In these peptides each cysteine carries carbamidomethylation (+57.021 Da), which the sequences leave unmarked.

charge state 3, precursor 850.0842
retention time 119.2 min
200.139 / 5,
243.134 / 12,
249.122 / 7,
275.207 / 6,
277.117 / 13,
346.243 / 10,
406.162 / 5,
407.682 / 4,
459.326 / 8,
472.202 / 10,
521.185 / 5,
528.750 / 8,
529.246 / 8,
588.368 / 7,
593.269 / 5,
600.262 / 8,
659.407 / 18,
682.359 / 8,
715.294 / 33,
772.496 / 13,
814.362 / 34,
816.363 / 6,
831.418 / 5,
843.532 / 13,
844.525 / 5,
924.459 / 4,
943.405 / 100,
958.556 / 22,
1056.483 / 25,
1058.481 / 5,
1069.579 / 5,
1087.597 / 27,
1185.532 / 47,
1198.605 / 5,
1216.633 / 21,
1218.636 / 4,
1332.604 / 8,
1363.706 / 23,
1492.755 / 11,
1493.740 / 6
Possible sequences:
* M[Oxidation]LELD[Dehydrated]DVELEFEEDALAEIAKK, probability 40%
* M[Oxidation]LE[Dehydrated]LDDVELEFEEDALAEIAKK, probability 30%
* M[Oxidation]LELDD[Dehydrated]VELEFEEDALAEIAKK, probability 15%
The peaks do not settle the modification site.
Protein: ATP-dependent Clp protease ATP-binding subunit ClpX (clpX, A0ABM5LZN5); Location: 334-355; Observed mass: 2547.231 Da
Labelled peaks (best match): 200.139 is int. AK, 243.134 is int. LE, 249.122 is int. EF-CO, 275.207 is y2, 277.117 is int. EF, 346.243 is y3, 406.162 is int. EFE, 459.326 is y4, 521.185 is int. FEED, 588.368 is y5, 600.262 is b5, 659.407 is y6, 682.359 is y12(2+), 715.294 is b6, 772.496 is y7, 814.362 is b7, 843.532 is y8, 943.405 is b8, 958.556 is y9, 1056.483 is b9, 1069.579 is y10-H2O, 1087.597 is y10, 1185.532 is b10, 1216.633 is y11, 1332.604 is b11, 1363.706 is y12, 1492.755 is y13

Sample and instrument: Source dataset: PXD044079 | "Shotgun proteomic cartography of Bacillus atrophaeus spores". Sample species: Bacillus atrophaeus ATCC 9372. Digestion protease: trypsin. MS instrument: Q Exactive HF.